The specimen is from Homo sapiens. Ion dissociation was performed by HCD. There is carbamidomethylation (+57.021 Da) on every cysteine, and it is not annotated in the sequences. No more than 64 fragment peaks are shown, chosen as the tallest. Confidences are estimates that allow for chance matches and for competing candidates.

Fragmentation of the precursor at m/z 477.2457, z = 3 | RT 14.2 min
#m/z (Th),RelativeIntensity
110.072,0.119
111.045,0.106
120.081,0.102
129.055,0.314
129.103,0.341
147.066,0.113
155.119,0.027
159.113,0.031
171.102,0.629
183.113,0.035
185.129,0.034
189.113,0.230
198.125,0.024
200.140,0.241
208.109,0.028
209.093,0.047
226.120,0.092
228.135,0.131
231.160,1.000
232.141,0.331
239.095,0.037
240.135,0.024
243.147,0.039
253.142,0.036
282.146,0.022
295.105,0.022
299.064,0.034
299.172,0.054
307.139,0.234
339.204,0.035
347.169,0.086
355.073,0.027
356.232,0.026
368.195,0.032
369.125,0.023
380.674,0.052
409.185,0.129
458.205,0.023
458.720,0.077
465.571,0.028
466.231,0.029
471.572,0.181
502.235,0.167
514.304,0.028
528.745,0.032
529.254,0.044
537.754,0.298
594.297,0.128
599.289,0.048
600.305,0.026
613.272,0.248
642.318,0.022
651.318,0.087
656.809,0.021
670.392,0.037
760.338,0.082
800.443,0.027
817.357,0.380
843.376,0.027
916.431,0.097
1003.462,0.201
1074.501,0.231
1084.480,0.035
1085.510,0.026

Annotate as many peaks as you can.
{"y2 +GR": 232.141, "y3 +D": 347.169, "y5 +HE": 613.272, "y5^2": 307.139, "y6 +F": 760.338, "y6^2": 380.674, "y7 +G": 817.357, "y7^2": 409.185, "y8 +V": 916.431, "y8^2": 458.720, "y9 +S": 1003.462, "y9^2": 502.235, "y10 +A": 1074.501, "y10^2": 537.754, "y11^2 +I": 594.297, "y12^2 +N": 651.318, "b2 +KN": 243.147, "b3 +I": 356.232, "b5 +AS": 514.304, "b7 +VG": 670.392, "y4-H2O": 458.205, "y10-H2O^2": 528.745, "y12-H2O^2": 642.318, "b2-NH3": 226.120, "b3-NH3": 339.204, "prec-NH3^3": 471.572, "internal IA": 185.129, "internal NI-CO": 200.140, "internal NI": 228.135, "internal NIA": 299.172, "imm. H": 110.072, "imm. F": 120.081}

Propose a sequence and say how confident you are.
KNIASVGFHEDGR (0.99)